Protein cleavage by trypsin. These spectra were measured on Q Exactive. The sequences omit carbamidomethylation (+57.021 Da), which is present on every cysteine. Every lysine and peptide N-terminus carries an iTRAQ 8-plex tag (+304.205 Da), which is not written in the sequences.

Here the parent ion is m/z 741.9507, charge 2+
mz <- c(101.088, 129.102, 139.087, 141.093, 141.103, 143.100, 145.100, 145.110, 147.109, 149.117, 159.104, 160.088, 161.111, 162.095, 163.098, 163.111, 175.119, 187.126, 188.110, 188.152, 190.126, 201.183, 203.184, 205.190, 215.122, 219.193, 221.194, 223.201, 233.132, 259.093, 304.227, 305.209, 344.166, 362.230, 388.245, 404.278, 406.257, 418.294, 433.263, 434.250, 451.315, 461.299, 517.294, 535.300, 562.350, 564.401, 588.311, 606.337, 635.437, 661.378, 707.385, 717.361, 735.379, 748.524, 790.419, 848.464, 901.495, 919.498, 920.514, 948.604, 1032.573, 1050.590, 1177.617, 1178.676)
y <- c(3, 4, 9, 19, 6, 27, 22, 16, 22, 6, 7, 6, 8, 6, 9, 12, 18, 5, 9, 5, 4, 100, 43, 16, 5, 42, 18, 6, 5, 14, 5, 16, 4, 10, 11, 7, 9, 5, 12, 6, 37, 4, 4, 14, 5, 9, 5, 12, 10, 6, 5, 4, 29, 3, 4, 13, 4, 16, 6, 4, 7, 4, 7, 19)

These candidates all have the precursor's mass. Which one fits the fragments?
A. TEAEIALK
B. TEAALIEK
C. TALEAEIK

A fits best. In terms of matched b and y ions, the counts are 12 for A, 6 for B and 5 for C.

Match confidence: 99%
Annotated peaks:
- 305.209: tag ion
- 406.257: b1
- 451.315: y1
- 517.294: b2-H2O
- 535.300: b2
- 564.401: y2
- 606.337: b3
- 635.437: y3
- 707.385: a4
- 717.361: b4-H2O
- 735.379: b4
- 748.524: y4
- 848.464: b5
- 901.495: b6-H2O
- 919.498: b6
- 948.604: y6
- 1032.573: b7